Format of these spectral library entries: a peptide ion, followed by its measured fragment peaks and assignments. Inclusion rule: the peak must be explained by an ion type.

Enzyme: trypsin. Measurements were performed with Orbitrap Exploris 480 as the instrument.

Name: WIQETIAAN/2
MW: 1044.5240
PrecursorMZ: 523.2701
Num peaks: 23
115.087 4 AA-CO internal
133.061 100 y1
143.081 10 AA internal
159.092 8 imm(W)
187.071 21 y2-NH3
204.098 29 y2
242.150 3 IQ internal
256.166 4 IAA internal
258.108 9 y3-NH3
272.176 16 a2
275.135 4 y3
300.170 6 b2
341.146 13 QET-H2O internal
359.156 7 QET internal
371.193 3 y4-NH3
428.229 8 b3
472.240 4 y5-NH3
557.272 6 b4
640.309 19 b5-H2O
658.318 14 b5
753.394 14 b6-H2O
771.402 5 b6
824.431 6 b7-H2O
Assignment confidence: 98%

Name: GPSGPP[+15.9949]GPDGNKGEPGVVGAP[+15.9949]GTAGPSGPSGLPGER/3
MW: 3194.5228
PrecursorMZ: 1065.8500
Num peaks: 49
127.087 2 a2
155.082 2 b2
175.119 1 y1
254.150 2 PGV internal
299.135 2 b4
353.218 1 PGVV internal
378.177 1 b5-H2O
396.188 1 b5
458.236 9 y4
481.277 1 PGVVGA internal
527.269 2 y11(2+)
566.258 2 b7
778.338 2 b9
799.384 2 b18-H2O(2+)
812.425 5 y8
869.448 4 y9
1053.532 13 y11
1110.554 25 y12
1181.591 10 y13
1263.560 13 b14
1282.639 3 y14
1339.660 4 y15
1434.699 5 y16-H2O
1452.708 100 y16
1488.709 6 a17
1498.692 2 b17-H2O
1516.706 17 b17
1523.743 8 y17
1580.766 21 y18
1587.777 5 a18
1615.771 13 b18
1654.776 2 b19-H2O
1672.790 5 b19
1679.835 9 y19
1715.826 6 a20
1725.825 3 b20-H2O
1743.831 41 b20
1932.975 13 y22
2014.947 3 b23
2067.977 1 b24-H2O
2085.984 4 b24
2418.199 5 y27
2630.287 5 y29
2687.302 2 y30
2738.299 2 b32
2800.350 11 y31
2897.394 16 y32
2954.425 4 y33
3041.457 4 y34
Assignment confidence: 90%

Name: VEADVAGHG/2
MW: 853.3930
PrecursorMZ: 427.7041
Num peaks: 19
102.055 14 imm(E)
110.071 15 imm(H)
159.076 8 AD-CO internal
187.071 11 AD internal
195.087 8 y2-H2O
201.123 83 a2
213.098 34 y2
229.118 54 b2
270.119 33 y3
286.139 23 ADV internal
300.156 6 b3
341.156 33 y4
343.162 4 DVAG internal
440.225 23 y5
555.253 22 y6
608.279 10 y7-H2O
626.289 100 y7
737.322 15 y8-H2O
755.332 45 y8
Assignment confidence: 99%

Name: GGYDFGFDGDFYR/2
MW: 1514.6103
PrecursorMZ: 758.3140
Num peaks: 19
120.081 14 imm(F)
136.076 54 imm(Y)
175.119 7 y1
177.102 3 FG-CO internal
205.097 3 FG internal
221.092 3 GY internal
278.113 13 b3
279.098 11 YD internal
320.124 2 DFG internal
336.120 5 GYD internal
393.141 11 b4
485.252 15 y3
657.299 24 y5
772.326 40 y6
919.395 24 y7
959.391 2 y8-NH3
976.417 100 y8
1123.484 53 y9
1238.511 29 y10
Assignment confidence: 99%